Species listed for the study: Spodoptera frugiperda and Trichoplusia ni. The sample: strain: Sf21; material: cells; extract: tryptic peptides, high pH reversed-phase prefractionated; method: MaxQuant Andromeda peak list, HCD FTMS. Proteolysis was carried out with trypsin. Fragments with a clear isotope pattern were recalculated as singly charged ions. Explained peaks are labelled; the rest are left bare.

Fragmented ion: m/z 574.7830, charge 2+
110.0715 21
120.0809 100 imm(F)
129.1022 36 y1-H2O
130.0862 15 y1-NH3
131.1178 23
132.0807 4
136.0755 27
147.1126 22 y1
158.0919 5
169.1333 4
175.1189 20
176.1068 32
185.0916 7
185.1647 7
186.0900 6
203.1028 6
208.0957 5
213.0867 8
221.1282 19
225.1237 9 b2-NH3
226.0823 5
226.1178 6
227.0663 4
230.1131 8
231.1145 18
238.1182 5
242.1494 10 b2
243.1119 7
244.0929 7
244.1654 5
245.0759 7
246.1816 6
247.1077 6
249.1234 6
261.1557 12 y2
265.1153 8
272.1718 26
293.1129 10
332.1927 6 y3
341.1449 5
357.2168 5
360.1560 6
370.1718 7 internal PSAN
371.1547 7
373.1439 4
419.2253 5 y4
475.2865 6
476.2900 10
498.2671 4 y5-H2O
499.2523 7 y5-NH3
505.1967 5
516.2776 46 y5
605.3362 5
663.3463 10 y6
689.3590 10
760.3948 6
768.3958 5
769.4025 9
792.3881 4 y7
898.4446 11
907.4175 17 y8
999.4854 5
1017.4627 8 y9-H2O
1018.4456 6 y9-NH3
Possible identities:
* IQDEFPSANK (confident)
Modified residues: none
Formula: C50H77N13O18
Matched intensity: 43%
Neutral mass: 1147.551 Da
Residues whose order the peaks leave open: I1-Q2